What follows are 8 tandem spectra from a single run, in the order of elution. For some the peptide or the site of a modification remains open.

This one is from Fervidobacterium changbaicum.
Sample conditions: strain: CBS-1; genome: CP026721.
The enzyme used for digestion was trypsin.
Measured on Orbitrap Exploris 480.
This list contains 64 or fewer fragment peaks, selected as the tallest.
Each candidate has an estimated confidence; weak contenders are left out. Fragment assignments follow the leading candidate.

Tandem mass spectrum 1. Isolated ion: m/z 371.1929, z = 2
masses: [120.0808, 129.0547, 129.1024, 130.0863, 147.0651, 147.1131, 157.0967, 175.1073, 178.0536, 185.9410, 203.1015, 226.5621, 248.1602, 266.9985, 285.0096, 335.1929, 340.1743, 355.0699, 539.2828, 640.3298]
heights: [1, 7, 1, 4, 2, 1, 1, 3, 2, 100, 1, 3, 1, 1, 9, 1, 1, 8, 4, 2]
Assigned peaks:
ion	m/z
y1+ +K	147.1131
y2+ +T	248.1602
y3+ +S	335.1929
y5+ +GF	539.2828
y6+ +T	640.3298
b2+ +TT	203.1015
y1-H2O+	129.1024
y1-NH3+	130.0863
a2+	175.1073
immonium F	120.0808
Proposed peptide: TTGFSTK
Chance of being right: 0.90
PTMs: none
Precursor neutral mass: 740.371 Da

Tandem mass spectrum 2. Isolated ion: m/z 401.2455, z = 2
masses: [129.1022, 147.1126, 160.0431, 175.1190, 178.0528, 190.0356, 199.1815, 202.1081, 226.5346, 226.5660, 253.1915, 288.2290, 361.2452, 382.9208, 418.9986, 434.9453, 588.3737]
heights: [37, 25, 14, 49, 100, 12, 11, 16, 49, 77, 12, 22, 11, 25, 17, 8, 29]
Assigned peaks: none
Proposed peptide: not identified
Precursor neutral mass: 800.476 Da

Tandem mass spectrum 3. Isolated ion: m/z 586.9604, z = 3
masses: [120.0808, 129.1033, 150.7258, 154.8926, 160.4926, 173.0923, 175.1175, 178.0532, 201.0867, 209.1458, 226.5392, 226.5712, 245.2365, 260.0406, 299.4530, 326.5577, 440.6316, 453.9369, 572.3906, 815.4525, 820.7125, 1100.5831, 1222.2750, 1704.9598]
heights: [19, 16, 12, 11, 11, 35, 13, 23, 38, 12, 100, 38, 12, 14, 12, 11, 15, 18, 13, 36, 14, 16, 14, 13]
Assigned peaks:
ion	m/z
y1+ +R	175.1175
y7+	815.4525
y10+ +DGL	1100.5831
b2+ +AE	201.0867
a2+	173.0923
immonium F	120.0808
Proposed peptide: AEEVTEDGLFSVHAVR
Chance of being right: 0.85
PTMs: none
Precursor neutral mass: 1757.859 Da

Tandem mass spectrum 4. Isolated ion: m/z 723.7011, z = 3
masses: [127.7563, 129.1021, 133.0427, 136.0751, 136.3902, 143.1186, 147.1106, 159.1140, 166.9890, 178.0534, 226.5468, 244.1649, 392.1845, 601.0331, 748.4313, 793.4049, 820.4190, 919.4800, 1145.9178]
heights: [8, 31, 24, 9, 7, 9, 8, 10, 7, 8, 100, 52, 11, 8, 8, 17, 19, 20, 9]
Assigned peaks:
ion	m/z
y1+ +K	147.1106
y2+ +P	244.1649
y6+	748.4313
b8+	820.4190
b9+ +V	919.4800
y1-H2O+	129.1021
a2+	159.1140
immonium C(cam)	133.0427
immonium Y	136.0751
Proposed peptide: SVDKGYIGVC(+57.02)ENVEVYIPK
Chance of being right: 0.90
PTMs: carbamidomethylation on C10
Precursor neutral mass: 2168.081 Da

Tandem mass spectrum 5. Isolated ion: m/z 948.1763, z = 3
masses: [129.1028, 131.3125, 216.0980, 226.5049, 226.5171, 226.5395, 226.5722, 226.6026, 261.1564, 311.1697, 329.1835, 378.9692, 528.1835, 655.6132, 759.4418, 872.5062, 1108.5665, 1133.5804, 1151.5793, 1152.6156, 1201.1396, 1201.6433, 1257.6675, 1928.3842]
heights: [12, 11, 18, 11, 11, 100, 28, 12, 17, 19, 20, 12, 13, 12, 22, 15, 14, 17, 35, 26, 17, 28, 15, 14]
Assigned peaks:
ion	m/z
y2+ +NK	261.1564
y21++	1151.5793
y22++ +V	1201.1396
y23++ +L	1257.6675
b3+ +ISQ	329.1835
y1-H2O+	129.1028
b3-H2O+	311.1697
y22++ isotope	1201.6433
Proposed peptide: ISQLVSSQGLSETDRVDVIVENVINK
Chance of being right: 0.60
Precursor neutral mass: 2841.507 Da

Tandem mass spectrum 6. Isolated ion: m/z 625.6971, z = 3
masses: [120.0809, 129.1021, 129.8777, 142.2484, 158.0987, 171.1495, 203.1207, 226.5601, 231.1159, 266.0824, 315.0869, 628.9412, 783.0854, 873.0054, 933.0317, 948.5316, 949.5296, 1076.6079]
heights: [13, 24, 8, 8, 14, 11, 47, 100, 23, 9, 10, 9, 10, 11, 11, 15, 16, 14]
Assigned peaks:
ion	m/z
y8+	948.5316
y9+ +K	1076.6079
b2+ +MV	231.1159
a2+	203.1207
immonium F	120.0809
y8+ isotope	949.5296
Proposed peptide: MVVVTGVLKEEIVGVFR
Chance of being right: 0.60
Precursor neutral mass: 1874.069 Da

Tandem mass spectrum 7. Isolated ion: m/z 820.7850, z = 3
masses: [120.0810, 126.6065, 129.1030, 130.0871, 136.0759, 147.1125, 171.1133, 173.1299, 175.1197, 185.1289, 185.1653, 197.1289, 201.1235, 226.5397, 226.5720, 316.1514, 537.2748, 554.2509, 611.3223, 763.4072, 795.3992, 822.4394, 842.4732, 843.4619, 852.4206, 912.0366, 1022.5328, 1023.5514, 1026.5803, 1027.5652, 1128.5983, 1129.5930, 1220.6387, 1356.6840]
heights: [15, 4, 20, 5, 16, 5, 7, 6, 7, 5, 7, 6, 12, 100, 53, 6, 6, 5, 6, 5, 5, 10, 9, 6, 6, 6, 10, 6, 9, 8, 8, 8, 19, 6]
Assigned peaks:
ion	m/z
y1+ +K	147.1125
y4+ +FGW	537.2748
y7+ +TVD	852.4206
y9+ +GL	1022.5328
y11+ +PT	1220.6387
b10+	1026.5803
y1-H2O+	129.1030
y1-NH3+	130.0871
y21-NH3++	1129.5930
b20-NH3++	1027.5652
int(TVD)	316.1514
immonium F	120.0810
Proposed peptide: GKIVEGIVTEITPTGLTVDFGWK
Chance of being right: 0.90
PTMs: none
Precursor neutral mass: 2459.333 Da

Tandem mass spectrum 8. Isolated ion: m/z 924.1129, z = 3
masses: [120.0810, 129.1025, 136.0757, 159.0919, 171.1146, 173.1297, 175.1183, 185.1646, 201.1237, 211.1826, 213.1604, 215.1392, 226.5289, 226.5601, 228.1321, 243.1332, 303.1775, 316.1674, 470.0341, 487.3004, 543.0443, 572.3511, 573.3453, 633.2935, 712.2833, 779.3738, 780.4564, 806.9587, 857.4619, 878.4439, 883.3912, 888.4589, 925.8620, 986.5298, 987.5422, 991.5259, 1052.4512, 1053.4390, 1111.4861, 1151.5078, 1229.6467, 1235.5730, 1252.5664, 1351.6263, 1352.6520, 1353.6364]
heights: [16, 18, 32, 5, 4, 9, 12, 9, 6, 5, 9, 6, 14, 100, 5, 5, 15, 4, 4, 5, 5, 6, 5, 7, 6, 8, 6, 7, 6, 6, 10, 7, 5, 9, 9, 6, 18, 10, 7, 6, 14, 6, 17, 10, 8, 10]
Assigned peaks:
ion	m/z
y1+ +R	175.1183
y4+ +AQL	487.3004
y8+	986.5298
y11+ +GSV	1229.6467
b5+	712.2833
immonium Y	136.0757
Proposed peptide: YC(+57.02)M(+15.99)QLAQIQEM(+15.99)IGSVEEQLAQLR
Chance of being right: 0.60
Precursor neutral mass: 2769.317 Da